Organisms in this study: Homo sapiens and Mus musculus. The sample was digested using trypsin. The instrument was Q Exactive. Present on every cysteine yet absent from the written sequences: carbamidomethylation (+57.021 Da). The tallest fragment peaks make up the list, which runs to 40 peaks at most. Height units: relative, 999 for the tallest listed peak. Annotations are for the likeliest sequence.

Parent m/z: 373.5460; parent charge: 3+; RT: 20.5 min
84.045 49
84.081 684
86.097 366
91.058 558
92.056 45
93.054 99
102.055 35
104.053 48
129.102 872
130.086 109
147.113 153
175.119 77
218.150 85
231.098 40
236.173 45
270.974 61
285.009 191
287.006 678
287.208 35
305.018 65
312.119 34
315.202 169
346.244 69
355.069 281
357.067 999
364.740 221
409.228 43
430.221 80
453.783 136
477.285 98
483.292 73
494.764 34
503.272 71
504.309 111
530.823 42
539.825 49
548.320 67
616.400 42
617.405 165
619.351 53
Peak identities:
84.045  imm(E-H2O)
84.081  imm(K-NH3)
86.097  imm(L/I)
102.055  imm(E)
104.053  imm(M)
129.102  y1-H2O
130.086  y1-NH3
147.113  y1
218.150  y2
346.244  y3
430.221  y8-H2O++
477.285  y4
494.764  y9-NH3++
503.272  y9++
548.320  y5
Possible peptides:
* LKEEAAMKAK | 99%
Modified residues: none
Molecular formula: C48H87N13O15S
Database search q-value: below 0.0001
Taxon: Homo sapiens
Stretches of unproven order: K2-A5